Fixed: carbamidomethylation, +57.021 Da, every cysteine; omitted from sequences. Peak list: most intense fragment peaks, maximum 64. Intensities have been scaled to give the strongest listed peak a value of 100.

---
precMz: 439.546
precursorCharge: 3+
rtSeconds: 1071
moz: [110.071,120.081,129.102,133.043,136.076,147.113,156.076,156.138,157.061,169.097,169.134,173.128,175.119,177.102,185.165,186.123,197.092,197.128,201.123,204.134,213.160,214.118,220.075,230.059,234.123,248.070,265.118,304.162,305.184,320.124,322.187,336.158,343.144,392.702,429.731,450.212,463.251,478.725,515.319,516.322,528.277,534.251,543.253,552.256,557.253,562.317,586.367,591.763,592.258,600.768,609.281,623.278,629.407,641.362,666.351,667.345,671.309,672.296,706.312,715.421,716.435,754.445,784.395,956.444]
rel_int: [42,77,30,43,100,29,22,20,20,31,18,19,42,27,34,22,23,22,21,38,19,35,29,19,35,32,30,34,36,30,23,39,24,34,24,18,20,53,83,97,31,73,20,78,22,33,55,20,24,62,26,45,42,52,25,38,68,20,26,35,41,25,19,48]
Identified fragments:
* 175.119 = y1
* 304.162 = y2
* 534.251 = y4
* 671.309 = y5
* 336.158 = y5++
* 784.395 = y6
* 392.702 = y6++
* 450.212 = y7++
* 956.444 = y8
* 478.725 = y8++
* 552.256 = y9++
* 609.281 = y10++
* 214.118 = b2
* 543.253 = y9-H2O++
* 600.768 = y10-NH3++
* 197.092 = b2-NH3
* 186.123 = a2
* 320.124 = internal FGD
* 110.071 = imm(H)
* 120.081 = imm(F)
Putative peptide: VNFGDLHTEER (99%)
PTMs: none
Intensity explained: 36%
Measured neutral mass: 1315.616 Da
Residues the ladder does not order: T8-E9

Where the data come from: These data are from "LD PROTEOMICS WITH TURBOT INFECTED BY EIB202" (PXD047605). Species of origin: Scophthalmus maximus. Experimental condition: material: liver lipid droplets; time: 48 hours post-injection; treatment: PBS injection (control). The digest was prepared with trypsin. Spectra were recorded on Q Exactive HF using HCD fragmentation.